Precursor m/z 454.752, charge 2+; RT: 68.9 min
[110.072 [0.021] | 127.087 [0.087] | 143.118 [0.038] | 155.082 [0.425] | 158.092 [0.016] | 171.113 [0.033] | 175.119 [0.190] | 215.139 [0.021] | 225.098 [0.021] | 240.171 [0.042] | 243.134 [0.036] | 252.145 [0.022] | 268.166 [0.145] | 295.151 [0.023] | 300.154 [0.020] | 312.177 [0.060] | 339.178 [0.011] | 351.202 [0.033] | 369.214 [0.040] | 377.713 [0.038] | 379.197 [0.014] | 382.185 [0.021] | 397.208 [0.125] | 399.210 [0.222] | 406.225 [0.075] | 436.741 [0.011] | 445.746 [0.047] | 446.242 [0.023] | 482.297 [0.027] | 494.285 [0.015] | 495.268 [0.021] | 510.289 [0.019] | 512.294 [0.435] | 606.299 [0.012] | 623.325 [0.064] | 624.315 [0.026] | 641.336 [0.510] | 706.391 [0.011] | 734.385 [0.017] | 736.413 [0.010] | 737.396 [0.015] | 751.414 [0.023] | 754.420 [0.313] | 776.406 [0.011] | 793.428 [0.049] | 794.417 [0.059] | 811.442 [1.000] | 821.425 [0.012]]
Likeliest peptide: PGLELSHR (very strong, 99%)
Formula: C39H65N13O12
Bonds covered: 7 of 7
Protein match: Mucosal addressin cell adhesion molecule 1 (MADCAM1, Q13477)
Residues: 211-218
Protein's organism: Homo sapiens
Measured neutral mass: 907.489 Da
Stretches of unproven order: none
Ion assignments:
ion	m/z
y7	811.442
y5	641.336
y4	512.294
b2	155.082
y6	754.420
y3	399.210
y1	175.119
b3	268.166
b4	397.208
a2	127.087
y7^2	406.225
y5-H2O	623.325
y2	312.177
y7-NH3	794.417
y7-H2O	793.428
parent-H2O^2	445.746
a3	240.171
a4	369.214
y6^2	377.713
internal-GL-CO	143.118
internal-LE	243.134
internal-GL	171.113
a5	482.297
y5-NH3	624.315
parent-NH3^2	446.242
y2-NH3	295.151
y3-NH3	382.185
y4-NH3	495.268
immonium H	110.072
internal-SH	225.098
internal-LE-CO	215.139
internal-GLE	300.154
b5	510.289
b7	734.385
y1-NH3	158.092
y4-H2O	494.285
y6-NH3	737.396
b4-H2O	379.197
a7	706.391
y6-H2O	736.413

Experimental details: Material from Homo sapiens was analysed. Fragmentation: HCD.